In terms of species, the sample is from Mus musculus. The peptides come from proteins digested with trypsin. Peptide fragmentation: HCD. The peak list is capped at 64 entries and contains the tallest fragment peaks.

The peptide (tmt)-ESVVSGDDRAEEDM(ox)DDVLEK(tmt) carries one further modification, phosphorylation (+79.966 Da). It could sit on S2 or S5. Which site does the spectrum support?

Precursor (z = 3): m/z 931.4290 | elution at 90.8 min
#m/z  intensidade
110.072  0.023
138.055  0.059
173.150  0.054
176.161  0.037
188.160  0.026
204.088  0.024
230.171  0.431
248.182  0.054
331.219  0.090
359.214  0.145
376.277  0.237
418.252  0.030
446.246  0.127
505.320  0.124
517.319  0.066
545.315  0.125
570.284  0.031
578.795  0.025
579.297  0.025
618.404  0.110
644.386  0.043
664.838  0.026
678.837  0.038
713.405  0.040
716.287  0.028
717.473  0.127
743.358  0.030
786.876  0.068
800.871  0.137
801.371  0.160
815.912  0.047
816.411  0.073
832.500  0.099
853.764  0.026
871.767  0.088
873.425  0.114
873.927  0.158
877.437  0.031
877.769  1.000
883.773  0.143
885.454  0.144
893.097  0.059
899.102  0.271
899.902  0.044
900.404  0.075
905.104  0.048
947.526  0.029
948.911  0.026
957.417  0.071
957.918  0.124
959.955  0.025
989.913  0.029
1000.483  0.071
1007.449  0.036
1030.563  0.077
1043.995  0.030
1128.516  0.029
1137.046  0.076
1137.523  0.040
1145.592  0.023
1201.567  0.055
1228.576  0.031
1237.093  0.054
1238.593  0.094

Modification site S5, peptide (tmt)-ESVVS(ph)GDDRAEEDM(ox)DDVLEK(tmt). Localization to S5 is in line with b2 at 446.246, b3 at 545.315 and b4 at 644.386; localization to S2 is not.

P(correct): 0.99
Peaks accounted for: 376.28 = y1, 505.32 = y2, 618.40 = y3, 717.47 = y4, 832.50 = y5, 947.53 = y6, 359.21 = b1, 446.25 = b2, 545.32 = b3, 644.39 = b4, 1030.56 = y7-CH4SO, 1145.59 = y8-CH4SO, 713.41 = b5-H3PO4, 885.45 = b7-H3PO4, 1000.48 = b8-H3PO4, 578.80 = b9-H3PO4^2, 678.84 = b11-H3PO4^2, 743.36 = b12-H3PO4^2, 800.87 = b13-H3PO4^2, 331.22 = a1, 418.25 = a2, 517.32 = a3, 230.17 = whole tag, 579.30 = b9-H3PO4^2 13C, 801.37 = b13-H3PO4^2 13C